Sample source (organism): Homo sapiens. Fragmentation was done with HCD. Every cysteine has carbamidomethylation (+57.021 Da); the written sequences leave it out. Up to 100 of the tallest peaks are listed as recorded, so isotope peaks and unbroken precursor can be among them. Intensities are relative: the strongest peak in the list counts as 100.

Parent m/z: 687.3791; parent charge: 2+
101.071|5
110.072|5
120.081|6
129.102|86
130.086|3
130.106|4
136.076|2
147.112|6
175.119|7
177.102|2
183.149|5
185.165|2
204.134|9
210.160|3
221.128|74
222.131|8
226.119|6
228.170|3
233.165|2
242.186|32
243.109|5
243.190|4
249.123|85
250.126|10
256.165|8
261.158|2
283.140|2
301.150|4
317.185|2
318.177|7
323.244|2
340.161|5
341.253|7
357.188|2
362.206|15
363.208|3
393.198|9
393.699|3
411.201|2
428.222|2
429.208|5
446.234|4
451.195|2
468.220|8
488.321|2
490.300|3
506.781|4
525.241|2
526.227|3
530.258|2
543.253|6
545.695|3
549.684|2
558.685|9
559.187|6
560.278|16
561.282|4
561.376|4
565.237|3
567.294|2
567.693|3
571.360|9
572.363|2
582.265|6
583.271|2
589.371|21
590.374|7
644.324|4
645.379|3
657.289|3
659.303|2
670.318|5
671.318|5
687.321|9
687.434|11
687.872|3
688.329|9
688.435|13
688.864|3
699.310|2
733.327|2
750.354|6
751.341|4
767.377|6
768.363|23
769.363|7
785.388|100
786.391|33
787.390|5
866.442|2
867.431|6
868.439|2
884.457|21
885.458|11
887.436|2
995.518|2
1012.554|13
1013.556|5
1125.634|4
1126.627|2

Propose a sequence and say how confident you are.
TFIKVPQNQNGK
Estimated confidence: 99%
Could also be: none

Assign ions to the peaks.
mz,ion
101.071,Q immonium
120.081,F immonium
129.102,y1-H2O
130.086,y1-NH3
130.106,y1-H2O iso1
147.112,y1
204.134,y2
221.128,a2
222.131,a2 iso1
226.119,int. PQ
228.170,int. KV
233.165,int. FI-CO
242.186,int. IK
243.109,int. QN
243.190,int. IK iso1
249.123,b2
250.126,b2 iso1
261.158,int. FI
301.150,y3-NH3
318.177,y3
340.161,int. PQN
341.253,int. IKV
362.206,b3
363.208,b3 iso1
393.198,y7++
393.699,y7++ iso1
428.222,y4-H2O
429.208,y4-NH3
446.234,y4
468.220,int. PQNQ
488.321,int. FIKV
490.300,b4
506.781,y9++
543.253,y5-NH3
560.278,y5
561.282,y5 iso1
561.376,a5
571.360,b5-H2O
572.363,b5-H2O iso1
582.265,int. PQNQN
583.271,int. PQNQN iso1
589.371,b5
590.374,b5 iso1
768.363,y7-NH3
769.363,y7-NH3 iso1
785.388,y7
786.391,y7 iso1
787.390,y7 iso2
867.431,y8-NH3
868.439,y8-NH3 iso1
884.457,y8
885.458,y8 iso1
995.518,y9-NH3
1012.554,y9
1013.556,y9 iso1
1125.634,y10

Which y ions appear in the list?
y1, y2, y3, y4, y5, y7, y8, y9 and y10.